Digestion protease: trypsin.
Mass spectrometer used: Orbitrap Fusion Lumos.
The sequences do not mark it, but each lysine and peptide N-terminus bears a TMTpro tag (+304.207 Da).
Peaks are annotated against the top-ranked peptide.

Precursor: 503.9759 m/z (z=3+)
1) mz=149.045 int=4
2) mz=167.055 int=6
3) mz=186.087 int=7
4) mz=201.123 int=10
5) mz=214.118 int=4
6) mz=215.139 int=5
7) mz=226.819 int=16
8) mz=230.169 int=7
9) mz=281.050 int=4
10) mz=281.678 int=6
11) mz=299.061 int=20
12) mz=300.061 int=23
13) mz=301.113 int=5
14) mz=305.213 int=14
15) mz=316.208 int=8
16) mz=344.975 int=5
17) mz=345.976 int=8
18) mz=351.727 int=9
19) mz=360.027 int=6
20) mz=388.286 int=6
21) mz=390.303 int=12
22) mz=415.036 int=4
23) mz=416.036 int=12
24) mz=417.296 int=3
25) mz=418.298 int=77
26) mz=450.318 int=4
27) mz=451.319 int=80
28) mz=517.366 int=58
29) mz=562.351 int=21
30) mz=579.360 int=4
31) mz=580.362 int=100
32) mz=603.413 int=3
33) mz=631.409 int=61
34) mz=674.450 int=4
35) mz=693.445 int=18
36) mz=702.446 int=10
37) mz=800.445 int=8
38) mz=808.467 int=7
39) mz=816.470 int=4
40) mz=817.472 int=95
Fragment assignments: y1 +K 451.32; y2 +E 580.36; y3 +I 693.45; y4 +D 808.47; b1 +L 418.30; b2 +V 517.37; b3 +N 631.41; b4 +A 702.45; b5 +D 817.47; y2-H2O 562.35; y2-H2O++ 281.68; b5-NH3 800.45; a1 390.30; a3 603.41; a4 674.45; internal-NA 186.09; internal-VN 214.12; internal-NAD 301.11; tag ion 305.21
Match: LVNADIEK
Match confidence: likely, 70%
Could also be: LVNADLEK, long shot, 30%
The sequence fits with Ile and with Leu.
Observed mass: 1508.906 Da